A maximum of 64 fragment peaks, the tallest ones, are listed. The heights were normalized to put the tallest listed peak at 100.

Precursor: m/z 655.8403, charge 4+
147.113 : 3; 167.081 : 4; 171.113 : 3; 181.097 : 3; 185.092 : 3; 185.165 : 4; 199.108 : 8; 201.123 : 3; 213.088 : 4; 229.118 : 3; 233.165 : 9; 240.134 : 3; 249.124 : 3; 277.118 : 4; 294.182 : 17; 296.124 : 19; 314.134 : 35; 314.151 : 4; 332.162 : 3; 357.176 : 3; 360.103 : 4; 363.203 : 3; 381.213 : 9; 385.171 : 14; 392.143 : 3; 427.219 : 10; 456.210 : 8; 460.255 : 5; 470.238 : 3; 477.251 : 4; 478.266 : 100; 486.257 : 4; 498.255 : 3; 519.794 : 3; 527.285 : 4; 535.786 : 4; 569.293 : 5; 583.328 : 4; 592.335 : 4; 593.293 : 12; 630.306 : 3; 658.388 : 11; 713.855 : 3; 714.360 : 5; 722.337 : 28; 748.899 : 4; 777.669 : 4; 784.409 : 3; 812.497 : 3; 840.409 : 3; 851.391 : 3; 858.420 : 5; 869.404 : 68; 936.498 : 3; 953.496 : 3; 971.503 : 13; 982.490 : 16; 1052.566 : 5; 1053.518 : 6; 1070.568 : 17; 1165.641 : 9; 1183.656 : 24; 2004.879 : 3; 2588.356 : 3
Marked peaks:
147.113,y1 +K
294.182,y2 +F
381.213,y3 +S
478.266,y4 +P
593.293,y5 +D
722.337,y6 +E
869.404,y7 +F
982.490,y8 +L
1053.518,y9 +A
630.306,b5
858.420,b7 +DL
971.503,b8 +L
486.257,b8^2
1070.568,b9 +V
535.786,b9^2
1183.656,b10 +L
592.335,b10^2
748.899,b13^2 +PTD
784.409,b14^2 +A
363.203,y3-H2O
460.255,y4-H2O
851.391,y7-H2O
240.134,b2-H2O
840.409,b7-H2O
953.496,b8-H2O
477.251,b8-H2O^2
1052.566,b9-H2O
1165.641,b10-H2O
583.328,b10-H2O^2
167.081,internal-PS-H2O
171.113,internal-PT-CO
181.097,internal-PT-H2O
185.092,internal-PS
199.108,internal-PT
201.123,internal-DL-CO
213.088,internal-DP
229.118,internal-DL
249.124,internal-FE-CO
277.118,internal-FE
296.124,internal-PTD-H2O
314.134,internal-PTD
314.151,internal-PSF-H2O
332.162,internal-PSF
360.103,internal-DED
385.171,internal-PTDA
392.143,internal-FED
427.219,internal-LPTD
456.210,internal-PTDAA
569.293,internal-PTDAAL
Likeliest peptide: EKKDEDLLVLPTDAALFEDPSFK (99%)
PTMs: none; Intensity explained: 89%; Cleavages seen: 15 of 22; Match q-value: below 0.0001; Organism: Cajanus cajan; Order not fixed by the main ion series: E1-E5, D6-L7, P11-D13

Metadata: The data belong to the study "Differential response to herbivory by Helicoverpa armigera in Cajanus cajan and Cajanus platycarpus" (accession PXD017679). Organism of origin: Cajanus cajan. Recorded for this sample: material: leaf. Protease for the digest: trypsin. The instrument used was Q Exactive HF.